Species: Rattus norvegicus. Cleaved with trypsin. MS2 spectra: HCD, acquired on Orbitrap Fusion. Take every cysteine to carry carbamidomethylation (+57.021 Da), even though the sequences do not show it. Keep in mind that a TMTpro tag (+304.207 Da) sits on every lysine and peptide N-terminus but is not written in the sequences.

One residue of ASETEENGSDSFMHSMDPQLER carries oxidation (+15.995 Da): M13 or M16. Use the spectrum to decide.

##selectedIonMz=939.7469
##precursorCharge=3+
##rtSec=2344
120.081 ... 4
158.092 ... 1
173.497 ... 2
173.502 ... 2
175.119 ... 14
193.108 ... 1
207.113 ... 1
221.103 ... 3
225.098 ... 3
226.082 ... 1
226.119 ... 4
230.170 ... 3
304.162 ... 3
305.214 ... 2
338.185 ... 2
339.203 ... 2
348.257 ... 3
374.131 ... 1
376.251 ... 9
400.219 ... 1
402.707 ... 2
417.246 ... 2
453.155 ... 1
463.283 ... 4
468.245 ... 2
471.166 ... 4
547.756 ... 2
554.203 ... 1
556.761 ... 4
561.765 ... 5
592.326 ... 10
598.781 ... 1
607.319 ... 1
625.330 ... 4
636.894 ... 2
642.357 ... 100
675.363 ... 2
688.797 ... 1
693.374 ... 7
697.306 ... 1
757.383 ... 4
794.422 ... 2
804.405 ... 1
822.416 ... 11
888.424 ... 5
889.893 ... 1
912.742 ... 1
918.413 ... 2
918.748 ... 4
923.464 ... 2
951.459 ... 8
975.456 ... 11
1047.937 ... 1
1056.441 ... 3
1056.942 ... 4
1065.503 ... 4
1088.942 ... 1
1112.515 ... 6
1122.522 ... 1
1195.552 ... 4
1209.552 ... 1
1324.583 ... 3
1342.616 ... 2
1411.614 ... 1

So it is M13: ASETEENGSDSFM[Oxidation]HSMDPQLER. Agreement with y7 at 888.424, y8 at 975.456 and y9 at 1112.515 is found for M13 but not for M16.

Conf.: 0.99
Fragment annotation: y5 = 642.357, y1 = 175.119, y8 = 975.456, b5 = 822.416, b3 = 592.326, b1 = 376.251, b6 = 951.459, b4 = 693.374, y9 = 1112.515, y7 = 888.424, int. PQ = 226.119, y9^2 = 556.761, immonium F = 120.081, y6 = 757.383, y10-CH4SO = 1195.552, precursor-CH4SO^3 iso1 = 918.748, y5-NH3 = 625.330, b7 = 1065.503, int. HSMD = 471.166, b2 = 463.283, a1 = 348.257, y2 = 304.162, b10 = 1324.583, int. HS = 225.098, whole tag = 305.214, y3 = 417.246, int. PQL = 339.203, b4-H2O = 675.363, y9-H2O^2 = 547.756, precursor-CH4SO^3 = 918.413, int. PQLE = 468.245, a5 = 794.422, y11-CH4SO = 1342.616, a6 = 923.464, b8 = 1122.522, b11 = 1411.614, y1-NH3 = 158.092, b9 = 1209.552, int. NGSD = 374.131, b5-H2O = 804.405, y3-NH3 = 400.219